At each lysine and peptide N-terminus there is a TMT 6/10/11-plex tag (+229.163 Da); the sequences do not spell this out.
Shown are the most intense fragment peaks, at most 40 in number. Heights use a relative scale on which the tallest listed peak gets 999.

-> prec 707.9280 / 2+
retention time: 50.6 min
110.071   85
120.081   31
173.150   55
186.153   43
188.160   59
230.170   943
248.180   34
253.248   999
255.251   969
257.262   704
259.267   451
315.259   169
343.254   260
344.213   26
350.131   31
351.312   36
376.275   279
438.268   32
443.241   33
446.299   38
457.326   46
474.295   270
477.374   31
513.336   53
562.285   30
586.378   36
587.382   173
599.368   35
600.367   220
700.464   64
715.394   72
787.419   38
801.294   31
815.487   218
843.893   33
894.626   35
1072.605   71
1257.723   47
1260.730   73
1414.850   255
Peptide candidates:
* IMLLDSHK, probability 99%
Error: -0.4 ppm
Matched intensity: 45%
Bonds covered: 7 of 7
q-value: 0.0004
From protein: Proteasome subunit beta (KIW84_025552, A0A9D4YKS7)
Organism: Pisum sativum
Peak assignments: intact tag 230.170 | y1 376.275 | b2 474.295 | b1 343.254 | parent 1414.850 | y3 600.367 | b5 815.487 | b3 587.382 | a1 315.259 | imm H 110.071 | y4 715.394 | y7 1072.605 | b4 700.464 | y2 513.336 | a2 446.299

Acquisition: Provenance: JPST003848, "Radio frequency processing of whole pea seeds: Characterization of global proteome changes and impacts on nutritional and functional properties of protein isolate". The sample was obtained from Lathyrus oleraceus subsp. oleraceus. Sample details: material: seed protein isolate. The peptides result from digestion with trypsin. Measured on Q Exactive.